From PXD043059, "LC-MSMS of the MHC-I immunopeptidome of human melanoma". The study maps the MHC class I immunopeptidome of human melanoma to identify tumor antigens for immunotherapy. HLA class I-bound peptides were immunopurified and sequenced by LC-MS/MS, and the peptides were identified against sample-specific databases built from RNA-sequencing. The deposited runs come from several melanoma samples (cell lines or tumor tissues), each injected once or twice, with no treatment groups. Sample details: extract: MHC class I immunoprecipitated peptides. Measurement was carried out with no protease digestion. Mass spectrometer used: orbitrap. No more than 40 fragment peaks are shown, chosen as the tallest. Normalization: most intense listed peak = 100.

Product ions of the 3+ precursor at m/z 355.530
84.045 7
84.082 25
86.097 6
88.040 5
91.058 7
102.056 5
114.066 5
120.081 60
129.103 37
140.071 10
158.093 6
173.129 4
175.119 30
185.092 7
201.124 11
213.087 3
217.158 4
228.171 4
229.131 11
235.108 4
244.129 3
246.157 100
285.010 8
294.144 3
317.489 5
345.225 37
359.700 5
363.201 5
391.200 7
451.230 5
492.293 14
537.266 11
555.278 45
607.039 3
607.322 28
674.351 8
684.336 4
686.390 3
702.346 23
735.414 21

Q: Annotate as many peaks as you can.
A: 175.119: y1 +R; 246.157: y2 +A; 345.225: y3 +V; 492.293: y4 +F; 607.322: y5 +D; 735.414: y6 +K; 158.093: y1-NH3; 229.131: y2-NH3; 359.700: y6-NH3++; 213.087: b2-H2O; 555.278: b5-H2O; 702.346: b6-H2O; 102.056: a1; 173.129: int(TV-CO); 201.124: int(TV); 228.171: int(VK); 244.129: int(KD); 391.200: int(KDF); 84.045: imm. E-H2O; 84.082: imm. K-NH3; 88.040: imm. D; 120.081: imm. F

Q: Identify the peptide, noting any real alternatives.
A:
- ETVKDFVAR - firm, 99%

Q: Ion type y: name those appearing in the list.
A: y1, y2, y3, y4, y5 and y6.

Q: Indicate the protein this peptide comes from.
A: Diacylglycerol kinase delta (DGKD, Q16760), residues 509 to 517.

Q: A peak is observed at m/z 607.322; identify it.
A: Ion y5 is the peak at m/z 607.322: the last 5 residues (DFVAR), charge 1+.

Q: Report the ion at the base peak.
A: m/z 246.157 represents y2, namely the last 2 residues (AR), charge 1+.